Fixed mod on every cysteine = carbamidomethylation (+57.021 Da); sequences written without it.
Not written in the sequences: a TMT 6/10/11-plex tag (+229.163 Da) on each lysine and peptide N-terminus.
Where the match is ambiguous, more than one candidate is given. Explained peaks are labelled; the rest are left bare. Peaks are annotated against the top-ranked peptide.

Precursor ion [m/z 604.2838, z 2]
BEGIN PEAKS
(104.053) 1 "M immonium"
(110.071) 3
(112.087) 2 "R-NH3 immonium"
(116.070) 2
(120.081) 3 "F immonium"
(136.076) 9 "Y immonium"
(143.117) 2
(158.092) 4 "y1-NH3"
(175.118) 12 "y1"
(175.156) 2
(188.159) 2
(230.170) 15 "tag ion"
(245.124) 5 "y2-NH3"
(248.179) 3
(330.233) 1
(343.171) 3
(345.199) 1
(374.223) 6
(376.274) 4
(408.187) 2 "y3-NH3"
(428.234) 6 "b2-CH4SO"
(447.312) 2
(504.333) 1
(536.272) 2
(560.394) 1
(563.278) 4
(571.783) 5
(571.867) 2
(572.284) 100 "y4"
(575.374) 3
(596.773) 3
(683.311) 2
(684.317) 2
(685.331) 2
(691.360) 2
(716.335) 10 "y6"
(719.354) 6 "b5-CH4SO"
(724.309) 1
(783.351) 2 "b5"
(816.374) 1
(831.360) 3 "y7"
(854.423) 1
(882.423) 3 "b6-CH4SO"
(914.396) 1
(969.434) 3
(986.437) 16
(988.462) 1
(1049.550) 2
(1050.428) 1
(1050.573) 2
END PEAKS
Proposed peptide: M(ox)DSGFYSR - 0.99
Error: -1.0 ppm | Bond coverage: 5 of 7

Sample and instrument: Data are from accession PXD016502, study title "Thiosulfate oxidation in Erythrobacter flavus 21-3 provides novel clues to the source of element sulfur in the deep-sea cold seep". Sampled organism(s): Qipengyuania flava. Experimental condition: strain: 21-3; genome: CP032228; material: cells; genotype: wild type; medium: 2216E marine broth in artificial seawater. Proteolysis: trypsin. The fragmentation method was HCD, and the measurements were made on Q Exactive Plus.